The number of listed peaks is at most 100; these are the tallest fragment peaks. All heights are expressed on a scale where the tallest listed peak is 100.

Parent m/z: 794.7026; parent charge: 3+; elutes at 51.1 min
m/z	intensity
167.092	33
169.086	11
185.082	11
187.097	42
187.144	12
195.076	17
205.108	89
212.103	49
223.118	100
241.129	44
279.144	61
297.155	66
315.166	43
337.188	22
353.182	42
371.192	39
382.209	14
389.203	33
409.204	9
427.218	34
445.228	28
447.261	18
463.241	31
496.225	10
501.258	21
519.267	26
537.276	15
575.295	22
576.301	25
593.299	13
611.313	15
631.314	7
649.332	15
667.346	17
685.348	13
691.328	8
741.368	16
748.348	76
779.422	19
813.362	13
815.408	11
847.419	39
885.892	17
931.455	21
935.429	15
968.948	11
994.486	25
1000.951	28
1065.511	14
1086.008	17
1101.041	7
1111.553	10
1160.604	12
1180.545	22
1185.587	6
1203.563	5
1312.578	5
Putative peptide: NPGIMVGM[+15.9949]EEKDAFVGDEAQTK
Conf.: 99%
Modified residues: oxidation on M8; Chemical formula: C100H160N26O37S2; Theoretical neutral mass: 2381.0879 Da; Precursor error: -0.8 ppm; Explained intensity: 34%; Bonds covered: 12 of 21; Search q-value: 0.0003; Residues the ladder does not order: N1-P2, G3-I4, G7-K11, A19-K22
What each peak is: 195.076 (b2-NH3); 212.103 (b2); 241.129 (a3); 315.166 (int KDA); 382.209 (b4); 447.261 (y4); 496.225 (b5-NH3); 576.301 (y5); 691.328 (y6); 748.348 (y7); 847.419 (y8); 885.892 (y16++); 935.429 (y17++); 968.948 (y18-CH4SO++); 994.486 (y9); 1000.951 (y18++); 1065.511 (y10); 1086.008 (y20++); 1180.545 (y11)

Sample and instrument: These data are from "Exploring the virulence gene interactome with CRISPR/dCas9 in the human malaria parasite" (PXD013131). Organism of origin: Plasmodium falciparum 3D7. Conditions of this sample: strain: 3D7. Protein digestion was performed with trypsin. Instrument: Q Exactive HF-X, HCD.